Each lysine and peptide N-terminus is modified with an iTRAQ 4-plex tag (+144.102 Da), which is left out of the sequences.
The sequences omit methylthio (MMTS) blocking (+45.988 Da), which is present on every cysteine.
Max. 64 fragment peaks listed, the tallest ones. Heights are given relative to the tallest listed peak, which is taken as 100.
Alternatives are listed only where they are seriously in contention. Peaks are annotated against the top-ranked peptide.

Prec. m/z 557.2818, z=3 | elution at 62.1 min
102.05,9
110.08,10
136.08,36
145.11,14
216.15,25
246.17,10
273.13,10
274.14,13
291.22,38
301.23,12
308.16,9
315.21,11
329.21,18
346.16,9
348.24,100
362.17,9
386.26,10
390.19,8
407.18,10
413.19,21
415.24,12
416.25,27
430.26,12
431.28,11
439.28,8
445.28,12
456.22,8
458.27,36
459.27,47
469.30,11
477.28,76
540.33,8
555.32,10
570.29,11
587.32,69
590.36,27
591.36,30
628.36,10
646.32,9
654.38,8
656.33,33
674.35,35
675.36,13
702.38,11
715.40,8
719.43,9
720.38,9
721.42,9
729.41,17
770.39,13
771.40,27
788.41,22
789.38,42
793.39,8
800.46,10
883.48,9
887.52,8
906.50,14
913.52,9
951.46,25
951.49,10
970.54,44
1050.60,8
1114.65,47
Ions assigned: 291.22 y1 +K | 348.24 y2 +G | 477.28 y3 +E | 590.36 y4 +L | 216.15 b1 +A | 458.27 b3 +LE | 587.32 b4 +E | 674.35 b5 +S | 788.41 b6 +N | 951.46 b7 +Y | 459.27 y3-H2O | 702.38 y5-NH3 | 656.33 b5-H2O | 770.39 b6-H2O | 301.23 a2 | 102.05 imm(E) | 136.08 imm(Y)
Candidate: ALEESNYELEGK
Certainty: 99%
PTMs: only the fixed ones; Calculated monoisotopic mass: 1668.8450 Da; Error: -12.8 ppm; Matched intensity: 49%; Bonds covered: 10 of 11; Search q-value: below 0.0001; Taxon: Homo sapiens

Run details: The material is from Acidithiobacillus ferrooxidans ATCC 53993. The sample: strain: ATCC 53993; material: cells; itraq mix: control (114), adapted to 100 mM CdSO4 (115), 60 min shock in 75 mM CdSO4 (116). Protease used: trypsin. Instrument: TripleTOF 5600.